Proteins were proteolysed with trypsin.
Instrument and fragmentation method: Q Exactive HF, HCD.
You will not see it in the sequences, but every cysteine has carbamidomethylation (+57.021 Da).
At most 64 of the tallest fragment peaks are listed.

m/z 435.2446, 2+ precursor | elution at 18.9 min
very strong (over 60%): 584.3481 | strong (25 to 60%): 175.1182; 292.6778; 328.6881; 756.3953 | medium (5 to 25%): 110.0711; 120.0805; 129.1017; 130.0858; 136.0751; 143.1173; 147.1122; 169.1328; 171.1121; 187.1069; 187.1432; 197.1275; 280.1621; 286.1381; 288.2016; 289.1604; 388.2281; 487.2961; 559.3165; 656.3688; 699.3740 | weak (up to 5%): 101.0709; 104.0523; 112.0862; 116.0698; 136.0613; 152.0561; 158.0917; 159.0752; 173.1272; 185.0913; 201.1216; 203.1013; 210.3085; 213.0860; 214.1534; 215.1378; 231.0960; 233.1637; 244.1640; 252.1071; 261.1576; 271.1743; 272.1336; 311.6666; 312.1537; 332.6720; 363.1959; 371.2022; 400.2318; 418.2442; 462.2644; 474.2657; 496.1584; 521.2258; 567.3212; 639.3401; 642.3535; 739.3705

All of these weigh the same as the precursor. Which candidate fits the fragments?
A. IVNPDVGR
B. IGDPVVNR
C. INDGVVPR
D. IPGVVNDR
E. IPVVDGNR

Final answer: B, IGDPVVNR. Match counts for b and y ions: 2 for A, 10 for B, 3 for C, 2 for D and 3 for E.

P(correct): 99%
Matched peaks:
imm R-17	112.09
a2	143.12
y1-17	158.09
int PV-28	169.13
b2	171.11
y1	175.12
int DP-28	185.09
int PV	197.13
int DP	213.09
y2-17	272.13
b3	286.14
y2	289.16
y5^2+	292.68
int DPV	312.15
y3-17	371.20
y3	388.23
y4	487.30
y5-17	567.32
y5	584.35
y6	699.37
y7-17	739.37
y7	756.40